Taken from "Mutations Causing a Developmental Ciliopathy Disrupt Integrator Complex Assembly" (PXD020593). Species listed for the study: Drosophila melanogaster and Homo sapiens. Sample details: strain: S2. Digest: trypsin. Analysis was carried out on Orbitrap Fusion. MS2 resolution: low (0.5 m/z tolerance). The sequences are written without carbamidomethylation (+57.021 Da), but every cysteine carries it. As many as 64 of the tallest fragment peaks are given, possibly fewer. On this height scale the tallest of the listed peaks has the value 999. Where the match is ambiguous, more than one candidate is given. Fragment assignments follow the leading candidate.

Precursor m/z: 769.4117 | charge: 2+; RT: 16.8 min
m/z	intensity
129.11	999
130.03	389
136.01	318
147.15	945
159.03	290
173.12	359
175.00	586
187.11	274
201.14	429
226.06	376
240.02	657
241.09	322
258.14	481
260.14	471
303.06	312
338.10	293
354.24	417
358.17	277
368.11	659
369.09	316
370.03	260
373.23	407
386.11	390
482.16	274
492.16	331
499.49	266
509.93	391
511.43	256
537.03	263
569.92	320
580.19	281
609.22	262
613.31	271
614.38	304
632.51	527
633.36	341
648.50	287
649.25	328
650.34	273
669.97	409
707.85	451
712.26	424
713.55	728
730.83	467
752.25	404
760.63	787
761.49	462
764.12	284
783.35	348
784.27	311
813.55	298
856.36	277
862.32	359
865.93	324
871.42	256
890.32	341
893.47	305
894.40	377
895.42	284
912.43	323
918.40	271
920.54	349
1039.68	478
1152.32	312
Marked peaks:
mz,ion
129.11,y(1)-H2O
147.15,y(1)
240.02,b(2)-H2O
258.14,b(2)
260.14,y(2)
358.17,a(3)
368.11,b(3)-H2O
373.23,y(3)
386.11,b(3)
482.16,b(4)-NH3
499.49,b(4)
609.22,b(5)-H2O
712.26,y(6)
760.63,parent-H2O++
783.35,y(7)
1039.68,y(9)
1152.32,y(10)
Rank 1: EQQLQQAHAMLLK, probability 0.99
Chemical formula: C66H112N20O20S; Precursor error: +0.4 ppm; Intensity explained: 34%; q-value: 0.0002; Source protein: Serine/threonine-protein kinase Tao (Tao, Q0KHQ5)